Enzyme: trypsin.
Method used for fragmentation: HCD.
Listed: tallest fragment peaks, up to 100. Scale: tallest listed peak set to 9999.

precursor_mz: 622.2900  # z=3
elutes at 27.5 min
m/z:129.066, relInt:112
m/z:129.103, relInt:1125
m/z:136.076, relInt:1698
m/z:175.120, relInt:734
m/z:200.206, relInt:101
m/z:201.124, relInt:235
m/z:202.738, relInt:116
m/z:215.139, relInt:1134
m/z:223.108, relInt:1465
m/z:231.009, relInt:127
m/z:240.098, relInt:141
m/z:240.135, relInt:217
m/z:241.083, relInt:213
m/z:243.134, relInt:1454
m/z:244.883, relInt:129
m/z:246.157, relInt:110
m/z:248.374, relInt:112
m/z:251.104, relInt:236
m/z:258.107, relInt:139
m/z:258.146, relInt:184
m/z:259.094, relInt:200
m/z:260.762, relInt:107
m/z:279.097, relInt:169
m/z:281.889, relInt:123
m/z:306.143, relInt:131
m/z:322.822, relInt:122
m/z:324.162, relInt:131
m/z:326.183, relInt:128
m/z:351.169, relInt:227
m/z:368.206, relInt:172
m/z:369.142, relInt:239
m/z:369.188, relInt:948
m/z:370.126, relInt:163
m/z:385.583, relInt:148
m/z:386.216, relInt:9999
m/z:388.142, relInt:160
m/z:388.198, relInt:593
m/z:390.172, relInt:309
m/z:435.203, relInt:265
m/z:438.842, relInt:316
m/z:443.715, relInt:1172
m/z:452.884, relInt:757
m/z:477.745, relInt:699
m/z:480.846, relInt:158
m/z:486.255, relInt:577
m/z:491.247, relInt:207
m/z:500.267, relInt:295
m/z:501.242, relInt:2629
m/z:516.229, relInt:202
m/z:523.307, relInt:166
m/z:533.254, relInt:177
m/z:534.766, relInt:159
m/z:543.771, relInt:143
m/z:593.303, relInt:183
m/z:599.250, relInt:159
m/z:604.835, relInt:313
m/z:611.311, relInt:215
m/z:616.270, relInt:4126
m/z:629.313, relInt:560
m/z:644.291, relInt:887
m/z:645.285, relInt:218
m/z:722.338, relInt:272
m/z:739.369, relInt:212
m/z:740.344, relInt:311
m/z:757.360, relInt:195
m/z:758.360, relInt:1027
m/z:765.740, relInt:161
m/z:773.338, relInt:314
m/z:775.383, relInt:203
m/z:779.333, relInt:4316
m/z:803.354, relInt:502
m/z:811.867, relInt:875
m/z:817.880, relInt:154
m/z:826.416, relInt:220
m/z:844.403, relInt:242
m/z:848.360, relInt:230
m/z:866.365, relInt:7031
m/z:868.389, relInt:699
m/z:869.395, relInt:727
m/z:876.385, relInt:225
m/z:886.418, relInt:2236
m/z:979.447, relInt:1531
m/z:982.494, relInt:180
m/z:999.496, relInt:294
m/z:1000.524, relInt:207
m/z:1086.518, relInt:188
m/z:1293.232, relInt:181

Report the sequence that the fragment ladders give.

The uncharged mass of the precursor at m/z 622.2900 (3+) is 1863.848 Da.

y series | from C-terminus | start H2O + H+ (19.018):
y1 175.120: +156.102 = R
y3 386.216: +211.096 = perhaps N + P (order unknown)
y4 501.242: +115.026 = D
y5 616.270: +115.028 = D
y6 779.333: +163.063 = Y
y7 866.365: +87.032 = S
y8 979.447: +113.082 = L/I
Going from the last y ion to the whole peptide (MH+): 885.41 = an open gap

b ions: N-terminus first, starting mass one proton (1.007):
b2 243.134: +242.127 = perhaps E + L/I, or K + N (order unknown)
b4 500.267: +257.133 = perhaps A + W, or E + K, or R + T (order unknown)
b5 629.313: +129.046 = E
b6 758.360: +129.047 = E
b7 886.418: +128.058 = Q
b8 999.496: +113.078 = L/I
b9 1086.518: +87.022 = S

Putting the steps together: [242.127 Da][257.133 Da]EEQLSYDD[211.096 Da]R. This is not a full sequence. Leu and Ile weigh the same, so both are written L.

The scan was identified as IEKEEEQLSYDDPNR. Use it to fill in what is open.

- IE: calculated 242.127, observed 242.127
- KE: calculated 257.138, observed 257.133
- PN: calculated 211.096, observed 211.096
Total: 1863.849 Da calculated, 1863.848 Da from the precursor.

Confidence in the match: 99%
Identified fragments:
136.076,immonium Y
175.120,y1
201.124,internal LS
215.139,a2
223.108,internal SY-CO
240.098,internal EQ-H2O
240.135,internal EK-H2O
241.083,internal EE-H2O
243.134,b2
251.104,internal SY
258.107,internal EQ
258.146,internal EK
259.094,internal EE
279.097,internal YD
368.206,y3-H2O
369.188,y3-NH3
386.216,y3
390.172,y6^2
435.203,b7-NH3^2
443.715,b7^2
491.247,b8-H2O^2
500.267,b4
501.242,y4
516.229,internal EKEE
534.766,b9-H2O^2
543.771,b9^2
599.250,y5-NH3
611.311,b5-H2O
616.270,y5
629.313,b5
740.344,b6-H2O
758.360,b6
779.333,y6
803.354,y13-NH3^2
811.867,y13^2
848.360,y7-H2O
866.365,y7
869.395,b7-NH3
876.385,y14^2
886.418,b7
979.447,y8
999.496,b8
1086.518,b9